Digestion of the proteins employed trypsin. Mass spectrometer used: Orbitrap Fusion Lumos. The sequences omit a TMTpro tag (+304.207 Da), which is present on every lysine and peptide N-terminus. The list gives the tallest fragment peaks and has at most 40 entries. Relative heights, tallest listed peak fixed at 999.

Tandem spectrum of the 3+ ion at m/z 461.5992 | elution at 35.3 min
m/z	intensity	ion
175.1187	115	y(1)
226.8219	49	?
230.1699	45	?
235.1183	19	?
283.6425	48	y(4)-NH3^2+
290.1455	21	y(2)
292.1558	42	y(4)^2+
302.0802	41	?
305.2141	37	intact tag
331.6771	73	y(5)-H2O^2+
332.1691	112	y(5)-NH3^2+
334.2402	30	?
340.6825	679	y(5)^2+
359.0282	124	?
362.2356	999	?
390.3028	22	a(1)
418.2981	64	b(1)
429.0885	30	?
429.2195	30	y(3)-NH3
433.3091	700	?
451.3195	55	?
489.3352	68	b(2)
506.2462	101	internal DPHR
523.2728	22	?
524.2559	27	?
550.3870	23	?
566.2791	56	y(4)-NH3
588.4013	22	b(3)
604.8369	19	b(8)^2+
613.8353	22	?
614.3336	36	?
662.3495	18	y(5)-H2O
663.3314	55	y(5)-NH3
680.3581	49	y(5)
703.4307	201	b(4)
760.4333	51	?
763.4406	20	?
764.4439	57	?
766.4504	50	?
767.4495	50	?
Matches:
1) LAVDPHRDR: 0.99
Theoretical neutral mass: 1381.7751 Da
Precursor mass error: +0.5 ppm
Share of listed intensity explained: 43%
Backbone bonds with an ion: 7 of 8
Neutral mass: 1381.776 Da